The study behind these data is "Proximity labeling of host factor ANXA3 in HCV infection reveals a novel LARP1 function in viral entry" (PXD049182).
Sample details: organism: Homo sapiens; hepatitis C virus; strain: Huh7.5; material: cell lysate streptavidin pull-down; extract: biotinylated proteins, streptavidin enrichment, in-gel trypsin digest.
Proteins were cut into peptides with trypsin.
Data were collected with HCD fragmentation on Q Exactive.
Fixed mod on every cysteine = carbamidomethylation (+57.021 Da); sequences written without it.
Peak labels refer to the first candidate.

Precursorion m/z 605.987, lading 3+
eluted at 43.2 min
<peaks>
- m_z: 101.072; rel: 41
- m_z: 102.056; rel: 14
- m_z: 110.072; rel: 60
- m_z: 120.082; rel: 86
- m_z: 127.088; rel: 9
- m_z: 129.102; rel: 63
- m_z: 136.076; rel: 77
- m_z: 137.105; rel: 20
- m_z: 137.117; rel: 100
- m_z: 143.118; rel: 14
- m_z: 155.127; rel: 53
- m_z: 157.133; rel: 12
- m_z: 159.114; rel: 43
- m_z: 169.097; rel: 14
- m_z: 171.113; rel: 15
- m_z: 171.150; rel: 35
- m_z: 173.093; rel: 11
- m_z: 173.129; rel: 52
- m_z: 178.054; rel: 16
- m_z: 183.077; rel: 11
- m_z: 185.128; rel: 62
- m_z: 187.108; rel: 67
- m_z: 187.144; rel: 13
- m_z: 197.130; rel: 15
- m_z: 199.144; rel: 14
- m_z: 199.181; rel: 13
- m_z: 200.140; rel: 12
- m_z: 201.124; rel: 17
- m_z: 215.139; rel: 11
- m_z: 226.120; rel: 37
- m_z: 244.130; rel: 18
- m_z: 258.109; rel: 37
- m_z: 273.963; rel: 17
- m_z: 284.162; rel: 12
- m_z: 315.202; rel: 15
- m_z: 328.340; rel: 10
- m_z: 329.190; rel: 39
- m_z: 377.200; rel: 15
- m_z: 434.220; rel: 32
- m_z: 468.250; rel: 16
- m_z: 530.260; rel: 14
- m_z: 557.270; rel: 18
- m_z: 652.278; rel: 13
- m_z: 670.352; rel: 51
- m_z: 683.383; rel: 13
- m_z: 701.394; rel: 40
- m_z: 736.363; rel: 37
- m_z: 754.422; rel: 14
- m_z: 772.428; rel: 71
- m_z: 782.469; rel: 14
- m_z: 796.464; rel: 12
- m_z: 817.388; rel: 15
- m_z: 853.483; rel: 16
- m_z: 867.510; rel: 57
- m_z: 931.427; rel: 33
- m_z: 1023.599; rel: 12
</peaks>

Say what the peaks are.
155.127 y1
329.190 y3
701.394 y7
772.428 y8
557.270 b4
670.352 b5
817.388 b6
931.427 b7
137.117 y1-H2O
683.383 y7-H2O
754.422 y8-H2O
867.510 y9-H2O
101.072 imm Q
120.082 imm F

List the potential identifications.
{"FR[+10.0083]QDLM[+15.9949]NIAGTTLSSK[+8.0142]": "very strong, 99%"}

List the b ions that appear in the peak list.
b4, b5, b6 and b7.